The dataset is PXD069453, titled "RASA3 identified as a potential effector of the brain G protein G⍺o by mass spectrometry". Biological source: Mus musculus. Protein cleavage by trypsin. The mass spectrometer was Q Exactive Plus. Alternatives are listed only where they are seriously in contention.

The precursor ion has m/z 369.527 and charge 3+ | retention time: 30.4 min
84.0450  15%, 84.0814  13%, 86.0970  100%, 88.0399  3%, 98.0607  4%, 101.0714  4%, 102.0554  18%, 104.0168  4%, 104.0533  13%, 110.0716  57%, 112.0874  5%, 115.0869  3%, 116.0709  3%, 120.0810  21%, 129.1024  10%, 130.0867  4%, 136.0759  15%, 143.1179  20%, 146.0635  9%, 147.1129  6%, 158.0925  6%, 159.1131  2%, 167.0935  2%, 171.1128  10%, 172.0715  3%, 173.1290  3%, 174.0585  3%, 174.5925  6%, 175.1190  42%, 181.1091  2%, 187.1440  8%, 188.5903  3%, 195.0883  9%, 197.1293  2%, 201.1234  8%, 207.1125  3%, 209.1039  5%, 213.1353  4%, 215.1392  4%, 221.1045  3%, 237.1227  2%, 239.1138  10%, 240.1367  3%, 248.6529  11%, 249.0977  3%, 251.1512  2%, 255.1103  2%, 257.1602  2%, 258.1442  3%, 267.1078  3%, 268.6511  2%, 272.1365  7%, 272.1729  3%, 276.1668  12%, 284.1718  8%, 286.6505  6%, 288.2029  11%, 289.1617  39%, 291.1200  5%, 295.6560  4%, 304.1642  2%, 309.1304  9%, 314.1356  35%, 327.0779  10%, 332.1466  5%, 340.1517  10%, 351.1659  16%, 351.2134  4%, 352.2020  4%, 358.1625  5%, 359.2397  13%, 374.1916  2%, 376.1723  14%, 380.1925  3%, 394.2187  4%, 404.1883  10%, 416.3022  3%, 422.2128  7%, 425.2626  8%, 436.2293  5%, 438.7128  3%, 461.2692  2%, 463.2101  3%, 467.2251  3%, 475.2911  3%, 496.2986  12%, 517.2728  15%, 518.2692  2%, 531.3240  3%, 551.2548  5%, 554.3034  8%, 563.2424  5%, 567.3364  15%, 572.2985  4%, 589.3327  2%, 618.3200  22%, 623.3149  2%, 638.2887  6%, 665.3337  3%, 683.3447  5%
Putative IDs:
* HTHITLDNR: secure, 99%
Formula: C46H75N17O15; Monoisotopic mass: 1105.5629 Da; Share of listed intensity explained: 40%; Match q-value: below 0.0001; Order not fixed by the main ion series: H1-T2
Peak labels: 86.10 immonium L/I, 88.04 immonium D, 110.07 immonium H, 112.09 immonium R-NH3, 158.09 y1-NH3, 175.12 y1, 188.59 b3++, 221.10 b2-H2O, 239.11 b2, 272.14 y2-NH3, 286.65 b5-H2O++, 289.16 y2, 295.66 b5++, 352.20 b6++, 358.16 b3-H2O, 376.17 b3, 404.19 y3, 517.27 y4, 572.30 b5-H2O, 618.32 y5